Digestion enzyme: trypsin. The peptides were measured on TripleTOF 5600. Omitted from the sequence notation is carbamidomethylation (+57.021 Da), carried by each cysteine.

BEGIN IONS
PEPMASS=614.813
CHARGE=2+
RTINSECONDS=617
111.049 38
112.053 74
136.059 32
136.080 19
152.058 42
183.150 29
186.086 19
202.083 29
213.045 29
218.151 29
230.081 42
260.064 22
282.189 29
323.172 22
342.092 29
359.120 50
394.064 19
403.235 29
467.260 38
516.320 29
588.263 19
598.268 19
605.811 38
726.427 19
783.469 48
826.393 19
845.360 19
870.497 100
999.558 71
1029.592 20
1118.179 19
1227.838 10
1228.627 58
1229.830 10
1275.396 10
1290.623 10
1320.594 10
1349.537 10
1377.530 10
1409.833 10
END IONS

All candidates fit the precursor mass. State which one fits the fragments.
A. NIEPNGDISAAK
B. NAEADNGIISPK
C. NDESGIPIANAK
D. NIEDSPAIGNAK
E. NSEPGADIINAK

Selected: C, NDESGIPIANAK. For the b and y ions, the match counts are 1 for A, 1 for B, 9 for C, 1 for D and 2 for E.

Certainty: confident, 99%
Fragment matches:
186.086  internal AN
202.083  a2
218.151  y2
230.081  b2
342.092  b3-NH3
359.120  b3
403.235  y4
467.260  internal PIANA
516.320  y5
605.811  precursor-H2O^2+
783.469  y8
826.393  b8
870.497  y9
999.558  y10
1228.627  precursor